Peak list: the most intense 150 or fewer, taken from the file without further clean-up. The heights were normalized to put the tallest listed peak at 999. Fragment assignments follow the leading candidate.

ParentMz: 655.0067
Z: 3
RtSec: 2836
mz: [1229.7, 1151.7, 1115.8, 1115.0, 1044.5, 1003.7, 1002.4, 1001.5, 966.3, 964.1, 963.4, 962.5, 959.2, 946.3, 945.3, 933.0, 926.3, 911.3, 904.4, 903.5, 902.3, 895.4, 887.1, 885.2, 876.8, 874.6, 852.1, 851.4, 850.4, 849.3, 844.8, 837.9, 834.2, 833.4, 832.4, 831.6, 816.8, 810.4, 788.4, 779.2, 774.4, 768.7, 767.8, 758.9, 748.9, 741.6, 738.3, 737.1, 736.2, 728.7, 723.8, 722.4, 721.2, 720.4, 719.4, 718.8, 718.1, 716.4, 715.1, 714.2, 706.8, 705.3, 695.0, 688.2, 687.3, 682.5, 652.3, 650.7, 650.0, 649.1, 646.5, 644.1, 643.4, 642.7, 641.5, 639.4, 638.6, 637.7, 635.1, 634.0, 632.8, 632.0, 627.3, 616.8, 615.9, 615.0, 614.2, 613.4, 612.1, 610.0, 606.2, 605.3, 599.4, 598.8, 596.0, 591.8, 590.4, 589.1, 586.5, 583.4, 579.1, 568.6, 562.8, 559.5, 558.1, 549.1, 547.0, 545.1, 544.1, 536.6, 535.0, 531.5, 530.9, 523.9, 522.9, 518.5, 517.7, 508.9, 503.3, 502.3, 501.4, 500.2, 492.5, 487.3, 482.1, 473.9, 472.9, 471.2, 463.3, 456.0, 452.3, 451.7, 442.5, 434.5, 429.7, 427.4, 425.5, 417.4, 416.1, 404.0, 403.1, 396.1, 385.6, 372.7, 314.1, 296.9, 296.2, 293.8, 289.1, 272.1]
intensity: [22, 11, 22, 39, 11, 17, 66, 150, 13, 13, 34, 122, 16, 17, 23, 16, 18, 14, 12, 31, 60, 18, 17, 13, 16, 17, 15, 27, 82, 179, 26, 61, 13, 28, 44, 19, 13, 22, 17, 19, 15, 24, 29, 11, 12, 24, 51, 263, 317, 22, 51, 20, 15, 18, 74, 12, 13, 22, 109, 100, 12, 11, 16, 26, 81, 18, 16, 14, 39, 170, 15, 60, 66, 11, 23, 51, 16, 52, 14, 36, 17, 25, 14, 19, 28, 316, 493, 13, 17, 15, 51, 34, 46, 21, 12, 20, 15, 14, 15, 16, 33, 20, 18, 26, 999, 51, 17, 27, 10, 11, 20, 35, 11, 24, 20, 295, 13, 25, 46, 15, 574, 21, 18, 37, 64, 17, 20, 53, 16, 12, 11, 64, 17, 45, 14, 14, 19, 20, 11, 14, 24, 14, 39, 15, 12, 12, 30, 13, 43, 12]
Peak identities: y2 +NR at 289.1, y3 +N at 403.1, y5 +MD at 649.1, y6 +S at 736.2, y7 +L at 849.3, y8 +I at 962.5, b2 +(tmt)-QI at 471.2, b4 +SE at 687.3, b6 +TN at 902.3, b7 +V at 1001.5, b7^2 at 501.4, b9^2 +IL at 614.2, b11-H2O^2 at 714.2, b8^2 or b3 at 558.1, y5 isotope at 650.0, b4 isotope at 688.2, y7 isotope at 850.4, b6 isotope at 903.5, y8 isotope at 963.4, b7 isotope at 1002.4
Top candidate: (tmt)-QISETNVILSMDNNR - 0.99
PTMs: a TMT 6/10/11-plex tag on the N-terminus; Precursor mass error: -3.1 ppm; Bonds covered: 9 of 14; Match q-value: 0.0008; From protein: Keratin, type II cytoskeletal 1 (KRT1, P04264); Order not shown by the fragments: Q1-I2, S3-E4, T5-N6, M11-D12, N14-R15

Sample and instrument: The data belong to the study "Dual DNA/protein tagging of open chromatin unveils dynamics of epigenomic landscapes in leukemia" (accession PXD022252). The sample was taken from Homo sapiens. The sample: material: nuclear lysate; extract: streptavidin enrichment of biotin-tagged chromatin proteins. The proteins underwent trypsin digestion. The instrument was LTQ Orbitrap, and the fragmentation method was CID. Fragments were measured at unit resolution, so match them within 0.5 m/z.